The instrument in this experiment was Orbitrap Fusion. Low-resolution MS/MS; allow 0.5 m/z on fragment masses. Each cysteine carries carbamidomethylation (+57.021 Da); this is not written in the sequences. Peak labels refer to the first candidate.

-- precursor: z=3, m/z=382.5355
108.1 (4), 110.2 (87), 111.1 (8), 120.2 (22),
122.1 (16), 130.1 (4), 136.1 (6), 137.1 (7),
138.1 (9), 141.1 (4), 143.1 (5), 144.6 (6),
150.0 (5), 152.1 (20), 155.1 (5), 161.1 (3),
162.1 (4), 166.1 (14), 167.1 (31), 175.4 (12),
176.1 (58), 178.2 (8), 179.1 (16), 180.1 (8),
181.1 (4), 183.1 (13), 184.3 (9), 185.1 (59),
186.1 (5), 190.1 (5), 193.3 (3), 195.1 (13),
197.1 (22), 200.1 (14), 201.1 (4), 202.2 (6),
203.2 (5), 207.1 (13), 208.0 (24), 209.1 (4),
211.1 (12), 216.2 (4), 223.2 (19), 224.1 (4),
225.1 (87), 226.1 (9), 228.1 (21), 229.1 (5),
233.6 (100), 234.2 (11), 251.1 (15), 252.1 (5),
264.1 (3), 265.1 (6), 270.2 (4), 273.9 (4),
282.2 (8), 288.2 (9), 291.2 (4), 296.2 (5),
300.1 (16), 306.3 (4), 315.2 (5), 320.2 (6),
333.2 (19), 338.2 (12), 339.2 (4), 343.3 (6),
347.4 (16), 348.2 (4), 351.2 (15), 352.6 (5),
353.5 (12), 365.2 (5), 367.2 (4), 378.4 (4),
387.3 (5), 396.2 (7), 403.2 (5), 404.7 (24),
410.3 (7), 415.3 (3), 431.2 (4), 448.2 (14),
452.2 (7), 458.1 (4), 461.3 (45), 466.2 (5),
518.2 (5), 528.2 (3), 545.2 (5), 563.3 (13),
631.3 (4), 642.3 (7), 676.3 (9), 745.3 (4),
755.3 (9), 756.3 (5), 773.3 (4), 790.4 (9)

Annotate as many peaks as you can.
185.1 [y1]; 351.2 [y2]; 176.1 [y2++]; 466.2 [y3]; 233.6 [y3++]; 404.7 [y6++]; 461.3 [y7++]; 225.1 [b2]; 338.2 [b3]; 452.2 [b4]; 167.1 [y1-H2O]; 333.2 [y2-H2O]; 448.2 [y3-H2O]; 207.1 [b2-H2O]; 197.1 [a2]; 110.2 [imm(H)]

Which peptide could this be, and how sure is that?
  SHLNLDDR[Label:13C(6)15N(4)]R[Label:13C(6)15N(4)], probability 99%

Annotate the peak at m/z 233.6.
Peak m/z 233.6 -> y3++: the last 3 residues (DRR), charge 2+.

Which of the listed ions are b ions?
b2, b3 and b4.

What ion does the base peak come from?
The peak at m/z 233.6 is assigned to y3++, which represents the last 3 residues (DRR), charge 2+.